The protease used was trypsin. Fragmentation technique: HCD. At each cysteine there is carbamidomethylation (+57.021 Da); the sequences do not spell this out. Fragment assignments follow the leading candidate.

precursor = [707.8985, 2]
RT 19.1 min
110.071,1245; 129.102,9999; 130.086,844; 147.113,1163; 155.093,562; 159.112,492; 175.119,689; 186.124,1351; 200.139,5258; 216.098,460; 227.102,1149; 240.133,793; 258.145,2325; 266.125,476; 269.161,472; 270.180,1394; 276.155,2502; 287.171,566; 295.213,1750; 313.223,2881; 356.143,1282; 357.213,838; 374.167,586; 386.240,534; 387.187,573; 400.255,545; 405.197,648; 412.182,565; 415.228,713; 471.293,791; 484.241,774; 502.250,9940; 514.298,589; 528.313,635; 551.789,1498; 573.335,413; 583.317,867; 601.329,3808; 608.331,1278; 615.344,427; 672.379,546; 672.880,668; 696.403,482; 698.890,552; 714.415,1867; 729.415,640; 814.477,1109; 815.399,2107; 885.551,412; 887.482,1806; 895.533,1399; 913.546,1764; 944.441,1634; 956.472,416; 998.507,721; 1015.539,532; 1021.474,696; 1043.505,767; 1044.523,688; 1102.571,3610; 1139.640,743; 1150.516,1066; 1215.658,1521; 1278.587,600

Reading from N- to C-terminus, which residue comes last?
That is lysine (K).

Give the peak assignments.
147.113 y1 | 276.155 y2 | 405.197 y3 | 502.250 y4 | 729.415 y6 | 887.482 y8 | 1015.539 y9 | 1102.571 y10 | 551.789 y10²⁺ | 1215.658 y11 | 608.331 y11²⁺ | 672.379 y12²⁺ | 200.139 b2 | 313.223 b3 | 400.255 b4 | 528.313 b5 | 814.477 b8 | 913.546 b9 | 1139.640 b11 | 129.102 y1-H2O | 130.086 y1-NH3 | 258.145 y2-H2O | 387.187 y3-H2O | 484.241 y4-H2O | 998.507 y9-NH3 | 295.213 b3-H2O | 895.533 b9-H2O | 885.551 a9 | 698.890 precursor-H2O²⁺ | 216.098 internal-SQ | 227.102 internal-PE | 269.161 internal-GTK-H2O | 287.171 internal-GTK | 356.143 internal-PEE | 374.167 internal-SQGT | 386.240 internal-GTKV | 415.228 internal-QGTK | 672.880 y12²⁺ iso1

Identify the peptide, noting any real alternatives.
AKISQGTKVPEEK
Conf.: 99%

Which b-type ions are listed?
b2, b3, b4, b5, b8, b9 and b11.